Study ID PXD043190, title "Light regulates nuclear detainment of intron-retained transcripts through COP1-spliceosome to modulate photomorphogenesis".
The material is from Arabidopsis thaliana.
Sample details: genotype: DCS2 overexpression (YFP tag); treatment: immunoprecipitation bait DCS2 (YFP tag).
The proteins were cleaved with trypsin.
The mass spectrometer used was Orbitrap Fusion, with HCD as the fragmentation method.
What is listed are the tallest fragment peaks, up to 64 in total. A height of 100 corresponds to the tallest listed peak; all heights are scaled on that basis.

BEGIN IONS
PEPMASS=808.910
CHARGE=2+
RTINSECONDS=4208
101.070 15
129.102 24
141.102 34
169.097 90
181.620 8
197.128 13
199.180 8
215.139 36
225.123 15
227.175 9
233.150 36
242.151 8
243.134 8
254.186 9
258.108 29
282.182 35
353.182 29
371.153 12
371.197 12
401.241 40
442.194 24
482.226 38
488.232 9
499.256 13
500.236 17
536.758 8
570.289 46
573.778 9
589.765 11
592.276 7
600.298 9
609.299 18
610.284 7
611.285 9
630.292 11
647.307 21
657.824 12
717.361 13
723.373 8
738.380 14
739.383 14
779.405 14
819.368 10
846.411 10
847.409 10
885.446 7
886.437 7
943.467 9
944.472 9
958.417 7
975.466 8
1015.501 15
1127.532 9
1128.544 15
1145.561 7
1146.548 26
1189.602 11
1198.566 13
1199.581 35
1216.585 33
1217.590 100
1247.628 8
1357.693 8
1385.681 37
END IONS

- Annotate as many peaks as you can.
  y2	233.150
y4	401.241
b2	243.134
b3	371.197
b4	500.236
b5	647.307
b10	1145.561
b11	1216.585
b2-H2O	225.123
b3-H2O	353.182
b4-H2O	482.226
b10-H2O	1127.532
b11-H2O	1198.566
a2	215.139
internal PAI	282.182
internal PASDA	442.194
imm Q	101.070

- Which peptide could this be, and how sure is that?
  * ELQEFKPASDAPAIT 0.99